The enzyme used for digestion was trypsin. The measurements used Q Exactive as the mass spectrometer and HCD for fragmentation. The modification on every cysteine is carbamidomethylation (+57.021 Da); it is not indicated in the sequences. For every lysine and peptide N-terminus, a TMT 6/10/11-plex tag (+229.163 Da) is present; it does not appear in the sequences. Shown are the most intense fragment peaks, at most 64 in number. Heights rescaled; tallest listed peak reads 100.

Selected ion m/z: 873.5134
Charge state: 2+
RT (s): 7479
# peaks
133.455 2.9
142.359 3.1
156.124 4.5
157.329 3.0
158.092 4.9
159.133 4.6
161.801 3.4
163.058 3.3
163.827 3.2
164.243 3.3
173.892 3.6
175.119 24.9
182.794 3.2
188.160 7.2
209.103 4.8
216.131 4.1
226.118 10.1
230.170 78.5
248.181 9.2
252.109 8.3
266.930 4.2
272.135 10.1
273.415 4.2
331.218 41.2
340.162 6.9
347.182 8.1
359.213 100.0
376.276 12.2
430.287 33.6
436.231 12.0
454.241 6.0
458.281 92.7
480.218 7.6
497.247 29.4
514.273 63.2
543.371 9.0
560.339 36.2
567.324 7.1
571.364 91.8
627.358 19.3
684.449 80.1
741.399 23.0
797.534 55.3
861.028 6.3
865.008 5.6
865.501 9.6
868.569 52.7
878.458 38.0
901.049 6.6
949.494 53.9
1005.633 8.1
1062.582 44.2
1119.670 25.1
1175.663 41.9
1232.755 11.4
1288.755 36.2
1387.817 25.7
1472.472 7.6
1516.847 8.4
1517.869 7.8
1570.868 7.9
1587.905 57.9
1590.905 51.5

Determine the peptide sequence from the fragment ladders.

From precursor m/z 873.5134 and charge 2+, the neutral mass comes to 1745.012 Da.

y ions in order from the C-terminus, measured from water plus a proton (19.018):
y1 175.119: +156.101 = R
y(n) 514.273: +339.154 = a gap that this step does not resolve
y(n) 627.358: +113.085 = L/I
y(n) 741.399: +114.041 = N
y(n) 878.458: +137.059 = H
y(n) 949.494: +71.036 = A
y(n) 1062.582: +113.088 = L/I
y(n) 1175.663: +113.081 = L/I
y(n) 1288.755: +113.092 = L/I
y(n) 1387.817: +99.062 = V
Difference between MH+ and the last y ion: 358.20 = E with the terminal +229.16

b series, read from the N-terminus, starting from a proton (1.007):
b1 359.213: +358.206 = E with the terminal +229.16
b2 458.281: +99.068 = V
b3 571.364: +113.083 = L/I
b4 684.449: +113.085 = L/I
b5 797.534: +113.085 = L/I
b6 868.569: +71.035 = A
b7 1005.633: +137.064 = H
b8 1119.670: +114.037 = N
b9 1232.755: +113.085 = L/I

These steps get as far as EVLLLAHNL(339.154 Da)R, leaving the gaps open. Leu and Ile weigh the same, so both are written L.

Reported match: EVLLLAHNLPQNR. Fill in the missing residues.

PQN weighs 339.154, for the gap of 339.154.
Calculated mass 1745.015 Da; observed 1745.012 Da.

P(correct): 99%
Peak labels: y_1 (175.119), y_4 (514.273), y_5 (627.358), y_6 (741.399), y_7 (878.458), y_8 (949.494), y_9 (1062.582), y_10 (1175.663), y_11 (1288.755), y_12 (1387.817), b_1 (359.213), b_2 (458.281), b_3 (571.364), b_4 (684.449), b_5 (797.534), b_6 (868.569), b_7 (1005.633), b_8 (1119.670), b_8^2 (560.339), b_9 (1232.755), y_1-17 (158.092), y_2-17 (272.135), y_4-17 (497.247), a_1 (331.218), a_2 (430.287), a_3 (543.371), parent-17^2 (865.008), int AH (209.103), int PQ (226.118), int HN (252.109), int PQN (340.162), int LAHN (436.231), tag ion (230.170)